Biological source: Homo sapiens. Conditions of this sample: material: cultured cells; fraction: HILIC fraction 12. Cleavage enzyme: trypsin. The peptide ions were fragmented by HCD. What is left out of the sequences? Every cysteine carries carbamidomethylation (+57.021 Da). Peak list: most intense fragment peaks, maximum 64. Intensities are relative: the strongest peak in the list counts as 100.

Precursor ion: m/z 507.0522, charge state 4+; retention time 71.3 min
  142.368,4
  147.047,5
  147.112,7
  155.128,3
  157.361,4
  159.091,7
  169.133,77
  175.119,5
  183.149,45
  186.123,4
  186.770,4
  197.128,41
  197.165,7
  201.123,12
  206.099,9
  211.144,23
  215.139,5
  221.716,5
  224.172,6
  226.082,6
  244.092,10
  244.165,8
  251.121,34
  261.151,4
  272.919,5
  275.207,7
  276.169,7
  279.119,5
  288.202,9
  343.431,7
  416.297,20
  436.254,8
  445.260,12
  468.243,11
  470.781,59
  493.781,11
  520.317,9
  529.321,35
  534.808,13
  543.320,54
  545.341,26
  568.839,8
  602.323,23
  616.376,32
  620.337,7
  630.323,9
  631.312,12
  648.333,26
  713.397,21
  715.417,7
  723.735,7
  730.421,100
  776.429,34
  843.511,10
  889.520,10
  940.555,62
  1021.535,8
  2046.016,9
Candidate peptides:
- KLENYKIPVPINAELRK (confidence 0.99)
Modifications: none; Molecular formula: C93H157N25O25; Precursor error: +0.7 ppm; Bonds covered: 11 of 16; From protein: TATA-binding protein-associated factor 172 (BTAF1, O14981); Protein positions: 1252-1268; Measured neutral mass: 2024.180 Da; Stretches of unproven order: K1-Y5, L15-R16
Annotation:
147.112 y(1)
169.133 internal PV-CO
183.149 internal IP-CO
197.128 internal PV
211.144 internal IP
224.172 b(2)-H2O
226.082 internal EN-H2O
244.092 internal EN
416.297 y(3)
436.254 b(7)-H2O(2+)
445.260 b(7)(2+)
468.243 b(4)-NH3
470.781 y(8)(2+)
493.781 b(8)(2+)
520.317 y(9)(2+)
534.808 b(9)-NH3(2+)
543.320 b(9)(2+)
545.341 y(4)
568.839 y(10)(2+)
616.376 y(5)
620.337 a(5)
630.323 b(5)-H2O
631.312 b(5)-NH3
648.333 b(5)
713.397 y(6)-NH3
730.421 y(6)
776.429 b(6)
843.511 y(7)
889.520 b(7)
940.555 y(8)